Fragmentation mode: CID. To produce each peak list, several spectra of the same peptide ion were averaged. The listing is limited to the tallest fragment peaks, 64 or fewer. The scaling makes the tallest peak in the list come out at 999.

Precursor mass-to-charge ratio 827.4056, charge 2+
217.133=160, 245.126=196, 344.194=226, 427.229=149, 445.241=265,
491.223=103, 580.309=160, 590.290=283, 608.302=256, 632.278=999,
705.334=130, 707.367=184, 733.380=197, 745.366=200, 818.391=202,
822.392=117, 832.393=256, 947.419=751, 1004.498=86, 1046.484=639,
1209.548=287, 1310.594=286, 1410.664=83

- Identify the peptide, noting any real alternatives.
  MLVTYVDSLPSGDEK, probability 0.99

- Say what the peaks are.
  632.278,y6
745.366,y7
832.393,y8
947.419,y9
1046.484,y10
1209.548,y11
1310.594,y12
705.334,y13++
245.126,b2
344.194,b3
445.241,b4
608.302,b5
707.367,b6
822.392,b7
427.229,b4-H2O
590.290,b5-H2O
1004.498,b9-H2O
217.133,a2
580.309,a5
818.391,p-H2O++

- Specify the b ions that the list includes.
  b2, b3, b4, b5, b6 and b7.

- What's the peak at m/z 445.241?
  For m/z 445.241, the assignment is b4: the first 4 residues (MLVT), charge 1+.